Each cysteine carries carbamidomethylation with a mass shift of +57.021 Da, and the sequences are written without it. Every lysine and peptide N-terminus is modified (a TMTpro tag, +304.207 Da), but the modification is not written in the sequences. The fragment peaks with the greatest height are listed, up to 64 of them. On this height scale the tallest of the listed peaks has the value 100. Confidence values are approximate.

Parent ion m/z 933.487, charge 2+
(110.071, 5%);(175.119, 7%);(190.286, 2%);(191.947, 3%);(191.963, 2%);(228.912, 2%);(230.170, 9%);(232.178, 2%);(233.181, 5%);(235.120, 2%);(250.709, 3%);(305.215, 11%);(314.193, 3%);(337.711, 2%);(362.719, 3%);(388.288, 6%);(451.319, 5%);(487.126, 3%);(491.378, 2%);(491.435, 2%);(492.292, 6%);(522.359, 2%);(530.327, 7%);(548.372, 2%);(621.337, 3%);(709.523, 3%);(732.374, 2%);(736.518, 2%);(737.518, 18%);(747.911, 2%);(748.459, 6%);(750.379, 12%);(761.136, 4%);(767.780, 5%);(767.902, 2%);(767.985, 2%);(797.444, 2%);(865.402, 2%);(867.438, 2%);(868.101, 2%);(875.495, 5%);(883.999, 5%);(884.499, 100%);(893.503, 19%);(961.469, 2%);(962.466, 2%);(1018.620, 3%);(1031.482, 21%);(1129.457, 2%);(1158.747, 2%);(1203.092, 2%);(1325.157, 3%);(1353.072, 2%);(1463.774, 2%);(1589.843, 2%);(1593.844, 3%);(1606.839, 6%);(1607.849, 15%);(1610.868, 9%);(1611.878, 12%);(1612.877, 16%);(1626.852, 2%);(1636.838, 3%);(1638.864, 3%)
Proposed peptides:
- KPS[Phospho]DEEFAVR | 99%
Theoretical neutral mass: 1864.9581 Da
Matched intensity: 48%
From protein: Rho guanine nucleotide exchange factor 7 (Arhgef7, Q9ES28)
Protein positions: 671-680
Taxon: Mus musculus
Observed mass: 1864.959 Da
Order not fixed by the main ion series: P2-S3, F7-V9
What each peak is:
(110.071, 5%) n/a;(175.119, 7%) y1;(190.286, 2%) n/a;(191.947, 3%) n/a;(191.963, 2%) n/a;(228.912, 2%) n/a;(230.170, 9%) n/a;(232.178, 2%) n/a;(233.181, 5%) n/a;(235.120, 2%) n/a;(250.709, 3%) n/a;(305.215, 11%) whole tag;(314.193, 3%) n/a;(337.711, 2%) n/a;(362.719, 3%) n/a;(388.288, 6%) n/a;(451.319, 5%) n/a;(487.126, 3%) n/a;(491.378, 2%) n/a;(491.435, 2%) n/a;(492.292, 6%) y4;(522.359, 2%) n/a;(530.327, 7%) n/a;(548.372, 2%) n/a;(621.337, 3%) y5;(709.523, 3%) a1;(732.374, 2%) y6-H2O;(736.518, 2%) n/a;(737.518, 18%) b1;(747.911, 2%) b8-H3PO4^2+;(748.459, 6%) n/a;(750.379, 12%) y6;(761.136, 4%) n/a;(767.780, 5%) n/a;(767.902, 2%) n/a;(767.985, 2%) n/a;(797.444, 2%) b9-H3PO4^2+;(865.402, 2%) y7;(867.438, 2%) n/a;(868.101, 2%) n/a;(875.495, 5%) n/a;(883.999, 5%) n/a;(884.499, 100%) prec-H3PO4^2+;(893.503, 19%) n/a;(961.469, 2%) n/a;(962.466, 2%) n/a;(1018.620, 3%) b4-H3PO4;(1031.482, 21%) y9-H3PO4;(1129.457, 2%) y9;(1158.747, 2%) n/a;(1203.092, 2%) n/a;(1325.157, 3%) n/a;(1353.072, 2%) n/a;(1463.774, 2%) n/a;(1589.843, 2%) n/a;(1593.844, 3%) n/a;(1606.839, 6%) n/a;(1607.849, 15%) n/a;(1610.868, 9%) n/a;(1611.878, 12%) n/a;(1612.877, 16%) n/a;(1626.852, 2%) n/a;(1636.838, 3%) n/a;(1638.864, 3%) n/a

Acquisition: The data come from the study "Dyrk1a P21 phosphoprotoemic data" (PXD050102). Source organism: Mus musculus. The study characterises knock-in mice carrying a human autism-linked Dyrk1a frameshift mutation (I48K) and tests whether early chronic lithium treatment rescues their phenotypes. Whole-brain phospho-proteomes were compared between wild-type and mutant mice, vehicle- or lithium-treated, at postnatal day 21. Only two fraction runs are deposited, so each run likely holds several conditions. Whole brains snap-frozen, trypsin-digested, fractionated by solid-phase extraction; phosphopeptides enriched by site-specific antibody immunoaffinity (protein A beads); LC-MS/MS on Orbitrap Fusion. Sample conditions: material: whole brain; time: postnatal day 21; extract: phosphopeptide immunoaffinity enrichment. Digestion was done with trypsin. Instrument: Orbitrap Fusion, HCD.